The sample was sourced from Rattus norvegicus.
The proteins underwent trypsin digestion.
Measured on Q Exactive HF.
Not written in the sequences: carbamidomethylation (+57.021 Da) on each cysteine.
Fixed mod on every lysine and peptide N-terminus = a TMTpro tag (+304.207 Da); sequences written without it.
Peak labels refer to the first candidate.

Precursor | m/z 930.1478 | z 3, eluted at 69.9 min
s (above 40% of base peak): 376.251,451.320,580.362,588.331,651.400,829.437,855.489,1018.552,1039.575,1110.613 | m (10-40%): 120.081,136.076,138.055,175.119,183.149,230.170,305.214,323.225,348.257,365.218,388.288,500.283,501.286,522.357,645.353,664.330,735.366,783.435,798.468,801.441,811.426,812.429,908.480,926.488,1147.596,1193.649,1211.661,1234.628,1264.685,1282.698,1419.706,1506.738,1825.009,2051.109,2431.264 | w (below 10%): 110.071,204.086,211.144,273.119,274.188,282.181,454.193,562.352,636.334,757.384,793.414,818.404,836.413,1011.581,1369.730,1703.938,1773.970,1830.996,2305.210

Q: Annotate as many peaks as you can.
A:
120.081 → F immonium
136.076 → Y immonium
183.149 → internal-PI-CO
211.144 → internal-PI
273.119 → internal-SGQ
282.181 → internal-PIA
305.214 → tag ion
348.257 → a_1
376.251 → b_1
451.320 → y_1
454.193 → internal-PN[Deamidated]GPS
562.352 → y_2-H2O
580.362 → y_2
588.331 → b_3
645.353 → b_4
651.400 → y_3
798.468 → y_4
801.441 → a_6
811.426 → b_6-H2O
829.437 → b_6
855.489 → y_5
908.480 → b_7-H2O
926.488 → b_7
1011.581 → a_8
1018.552 → y_6
1039.575 → b_8
1110.613 → b_9
1147.596 → y_7
1193.649 → b_10-H2O
1211.661 → b_10
1234.628 → y_8
1264.685 → b_11-H2O
1282.698 → b_11
1369.730 → b_12
1419.706 → y_10
1506.738 → y_11

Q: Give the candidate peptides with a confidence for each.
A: APN[Deamidated]GPSPIATASGQSEYGFAEK, 98%

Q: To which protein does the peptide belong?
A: Similar to CG31653-PA, isoform CRA_a (Bltp3b, A6IFS5), residues 99 to 120.